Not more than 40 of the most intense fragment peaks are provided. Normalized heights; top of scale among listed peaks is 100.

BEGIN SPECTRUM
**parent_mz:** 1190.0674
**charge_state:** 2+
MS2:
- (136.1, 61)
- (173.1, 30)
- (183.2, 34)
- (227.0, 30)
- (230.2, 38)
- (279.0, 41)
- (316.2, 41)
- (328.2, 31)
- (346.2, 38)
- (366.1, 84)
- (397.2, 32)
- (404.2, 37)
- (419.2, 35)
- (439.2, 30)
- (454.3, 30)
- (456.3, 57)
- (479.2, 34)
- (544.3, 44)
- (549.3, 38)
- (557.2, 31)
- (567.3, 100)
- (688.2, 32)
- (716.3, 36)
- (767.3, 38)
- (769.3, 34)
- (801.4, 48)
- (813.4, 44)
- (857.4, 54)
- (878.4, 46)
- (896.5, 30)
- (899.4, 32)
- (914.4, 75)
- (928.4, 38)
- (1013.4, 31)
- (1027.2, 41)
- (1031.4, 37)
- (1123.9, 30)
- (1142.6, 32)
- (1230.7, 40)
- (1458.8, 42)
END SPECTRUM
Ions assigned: 404.2 = y4, 567.3 = y5 +Y, 767.3 = y7 +AE, 914.4 = y8 +F, 1013.4 = y9 +V, 1142.6 = y10 +E, 479.2 = b4, 896.5 = y8-H2O, 183.2 = b2-H2O, 346.2 = b3-H2O, 173.1 = a2, 136.1 = imm. Y
Suggested sequence: LSYDVTQDDLSEVFAEYGTVK - 90%
Mods: none
Molecular formula: C106H159N23O39
Monoisotopic mass: 2378.1166 Da
Precursor error: +1.6 ppm
Matched intensity: 33%
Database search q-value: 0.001
Order not fixed by the main ion series: L1-D4, V5-S11, A15-E16, G18-K21

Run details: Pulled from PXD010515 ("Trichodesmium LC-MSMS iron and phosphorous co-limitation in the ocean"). Taxon: Trichodesmium erythraeum IMS101. Trichodesmium erythraeum IMS101 was grown under replete, iron-limited, phosphorus-limited and Fe/P co-limited conditions. Cell lines had been selected under 380 or 750 ppm CO2 for about 7 years. The study compares label-free proteomes across nutrient and CO2 treatments with three biological replicates each. Recorded for this sample: strain: IMS101. Peptides were produced with trypsin as the protease. Data acquired on Orbitrap Fusion. Expect fragment mass errors of up to 0.5 m/z.